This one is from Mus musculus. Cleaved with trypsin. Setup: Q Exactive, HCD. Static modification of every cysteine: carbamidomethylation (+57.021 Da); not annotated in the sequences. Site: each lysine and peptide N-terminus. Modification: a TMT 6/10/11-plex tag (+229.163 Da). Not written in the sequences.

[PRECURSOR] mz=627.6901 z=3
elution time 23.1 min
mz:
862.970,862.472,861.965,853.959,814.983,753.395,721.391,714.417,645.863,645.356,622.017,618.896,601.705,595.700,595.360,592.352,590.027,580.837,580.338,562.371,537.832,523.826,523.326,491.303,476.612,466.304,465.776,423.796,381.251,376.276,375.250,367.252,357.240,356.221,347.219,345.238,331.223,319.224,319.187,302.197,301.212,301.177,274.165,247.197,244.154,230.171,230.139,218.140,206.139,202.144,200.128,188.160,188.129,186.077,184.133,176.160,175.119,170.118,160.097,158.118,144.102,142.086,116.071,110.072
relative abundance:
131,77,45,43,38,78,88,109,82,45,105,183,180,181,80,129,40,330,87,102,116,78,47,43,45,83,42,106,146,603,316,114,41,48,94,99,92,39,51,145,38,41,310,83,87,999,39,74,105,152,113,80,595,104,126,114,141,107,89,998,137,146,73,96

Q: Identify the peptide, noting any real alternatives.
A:
* KSSLGNDETDK (confident, 99%)

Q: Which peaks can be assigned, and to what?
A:
  230.17 whole tag
  376.28 y1
  580.84 b7++
  381.25 b3++
  592.35 y3
  622.02 parent-NH3+++
  721.39 y4
  466.30 b5++
  753.40 b10++
  523.33 b6++
  645.36 b8++
  491.30 y2

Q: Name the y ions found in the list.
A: y1, y2, y3 and y4.

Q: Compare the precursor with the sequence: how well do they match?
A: Expected m/z 627.6893; deviation +1.3 ppm.

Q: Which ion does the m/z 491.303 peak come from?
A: What appears at m/z 491.303 is y2, namely the last 2 residues (DK), charge 1+.